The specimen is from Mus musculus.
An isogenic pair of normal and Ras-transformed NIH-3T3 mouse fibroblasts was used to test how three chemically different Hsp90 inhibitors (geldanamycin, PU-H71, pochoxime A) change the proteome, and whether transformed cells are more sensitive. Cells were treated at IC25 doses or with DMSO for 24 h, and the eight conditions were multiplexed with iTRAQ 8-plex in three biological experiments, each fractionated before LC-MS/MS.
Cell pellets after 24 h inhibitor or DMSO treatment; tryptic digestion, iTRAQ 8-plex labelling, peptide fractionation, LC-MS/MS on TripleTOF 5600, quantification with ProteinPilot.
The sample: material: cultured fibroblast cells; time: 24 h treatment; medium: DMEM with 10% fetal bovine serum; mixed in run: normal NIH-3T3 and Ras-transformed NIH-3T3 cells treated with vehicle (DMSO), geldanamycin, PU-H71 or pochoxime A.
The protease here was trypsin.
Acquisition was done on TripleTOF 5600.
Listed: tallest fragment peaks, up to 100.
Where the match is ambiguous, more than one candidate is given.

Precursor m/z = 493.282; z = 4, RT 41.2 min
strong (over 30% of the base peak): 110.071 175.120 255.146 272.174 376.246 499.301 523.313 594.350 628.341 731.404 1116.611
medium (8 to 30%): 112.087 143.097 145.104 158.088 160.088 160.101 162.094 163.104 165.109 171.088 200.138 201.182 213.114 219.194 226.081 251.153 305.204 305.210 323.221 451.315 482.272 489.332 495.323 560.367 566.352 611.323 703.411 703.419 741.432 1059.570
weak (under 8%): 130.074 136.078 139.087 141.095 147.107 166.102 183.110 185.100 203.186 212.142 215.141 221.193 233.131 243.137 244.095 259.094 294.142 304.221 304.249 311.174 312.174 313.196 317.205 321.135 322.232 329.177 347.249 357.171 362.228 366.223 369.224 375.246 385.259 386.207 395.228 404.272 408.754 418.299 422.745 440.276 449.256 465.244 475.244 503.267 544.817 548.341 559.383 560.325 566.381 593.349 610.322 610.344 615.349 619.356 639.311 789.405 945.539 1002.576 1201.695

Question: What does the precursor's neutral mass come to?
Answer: Neutral mass = 4 × (m/z − 1.00728) = 1969.099 Da.

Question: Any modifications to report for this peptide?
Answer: Yes, report an iTRAQ 8-plex tag on the N-terminus.

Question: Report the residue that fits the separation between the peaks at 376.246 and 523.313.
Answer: Gap 147.067: phenylalanine (F), residue mass 147.068.

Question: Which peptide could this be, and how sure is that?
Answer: (+304.21)-AFAHITGGGLLENIPR
Reliability: secure, 99%

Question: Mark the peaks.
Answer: 175.12 (y(1)), 272.17 (y(2)), 385.26 (y(3)), 499.30 (y(4)), 628.34 (y(5)), 741.43 (y(6)), 376.25 (b(1)), 523.31 (b(2)), 594.35 (b(3)), 731.40 (b(4)), 422.75 (b(5)(2+)), 945.54 (b(6)), 1002.58 (b(7)), 1059.57 (b(8)), 1116.61 (b(9)), 615.35 (b(10)(2+)), 255.15 (y(2)-NH3), 482.27 (y(4)-NH3), 610.32 (y(5)-H2O), 611.32 (y(5)-NH3), 495.32 (a(2)), 566.35 (a(3)), 703.42 (a(4)), 110.07 (imm. H), 112.09 (imm. R-NH3), 305.21 (tag ion)

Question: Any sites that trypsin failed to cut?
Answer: No, none.

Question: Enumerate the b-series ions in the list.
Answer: b1, b2, b3, b4, b5, b6, b7, b8, b9 and b10.

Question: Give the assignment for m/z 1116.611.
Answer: That peak, m/z 1116.611, is b(9): the first 9 residues (AFAHITGGG), charge 1+.